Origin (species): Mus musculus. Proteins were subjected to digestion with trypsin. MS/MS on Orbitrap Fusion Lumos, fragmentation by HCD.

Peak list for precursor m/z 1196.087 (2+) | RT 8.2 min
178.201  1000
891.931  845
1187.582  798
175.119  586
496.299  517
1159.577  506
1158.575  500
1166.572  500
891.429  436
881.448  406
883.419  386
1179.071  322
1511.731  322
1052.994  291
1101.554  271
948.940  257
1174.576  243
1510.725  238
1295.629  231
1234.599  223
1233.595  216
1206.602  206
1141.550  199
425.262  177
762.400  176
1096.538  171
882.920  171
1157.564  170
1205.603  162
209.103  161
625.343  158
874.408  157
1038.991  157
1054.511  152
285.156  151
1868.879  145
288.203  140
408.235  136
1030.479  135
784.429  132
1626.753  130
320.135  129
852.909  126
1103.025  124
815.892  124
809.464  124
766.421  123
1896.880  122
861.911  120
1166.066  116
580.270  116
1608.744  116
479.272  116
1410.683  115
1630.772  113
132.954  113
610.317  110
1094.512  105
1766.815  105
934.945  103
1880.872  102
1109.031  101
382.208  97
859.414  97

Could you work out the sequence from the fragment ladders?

Neutral mass 2390.159 Da (precursor m/z 1196.087, 2+).

y series, read from the C-terminus, beginning at water plus a proton (19.018):
y1 175.119: +156.101 = R
y2 288.203: +113.084 = L/I
y3 425.262: +137.059 = H
y4 496.299: +71.037 = A
y5 625.343: +129.044 = E
y6 762.400: +137.057 = H
y? 1101.554: +339.154 = a gap, left open
y? 1158.575: +57.021 = G
y? 1295.629: +137.054 = H
y? 1510.725: +215.096 = a gap that fits N + T, or Q + S (order open)
y? 1896.880: +386.155 = a gap, left open
Interval from the last y ion to the full peptide (MH+): 494.29 = a gap, left open

In the b series, reading runs from the N-terminus and begins at a proton (1.007):
b? 285.156: +284.149 = a gap that fits Q + R (order open)
b? 382.208: +97.052 = P
b? 610.317: +228.109 = a gap that fits D + L/I, or E + V, or M + P (order open)
b? 766.421: +156.104 = R
b? 881.448: +115.027 = D
b? 1096.538: +215.090 = a gap that fits N + T, or Q + S (order open)
b? 1233.595: +137.057 = H

Joining the ladders at b 382.208 and y 1896.880: 113.09 = L/I
Joining the ladders at b 610.317 and y 1896.880: 115.02 = D

Combined: [284.149]PLDRD[215.090]HG[339.154]HEAHLR. These steps give only the mass of each gap. L = Leu or Ile.

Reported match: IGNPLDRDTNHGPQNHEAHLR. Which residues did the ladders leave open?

IGN accounts for the 284.149 gap (calc. 284.148).
TN accounts for the 215.090 gap (calc. 215.091).
PQN accounts for the 339.154 gap (calc. 339.154).
The whole peptide comes to 2390.159 Da, against 2390.159 measured.

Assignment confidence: very high, 99%
Peak identities: 175.119 -> y1, 209.103 -> internal AH, 285.156 -> b3, 288.203 -> y2, 382.208 -> b4, 408.235 -> y3-NH3, 425.262 -> y3, 479.272 -> y4-NH3, 496.299 -> y4, 610.317 -> b6, 625.343 -> y5, 762.400 -> y6, 766.421 -> b7, 859.414 -> y7-NH3, 881.448 -> b8, 882.920 -> y15-NH3++, 891.429 -> y15++, 891.931 -> y15++ isotope, 948.940 -> y16++, 1096.538 -> b10, 1101.554 -> y9, 1109.031 -> b20++, 1141.550 -> y10-NH3, 1158.575 -> y10, 1159.577 -> y10 isotope, 1187.582 -> prec-NH3++, 1205.603 -> a11, 1206.602 -> a11 isotope, 1233.595 -> b11, 1234.599 -> b11 isotope, 1295.629 -> y11, 1510.725 -> y13, 1511.731 -> y13 isotope, 1896.880 -> y16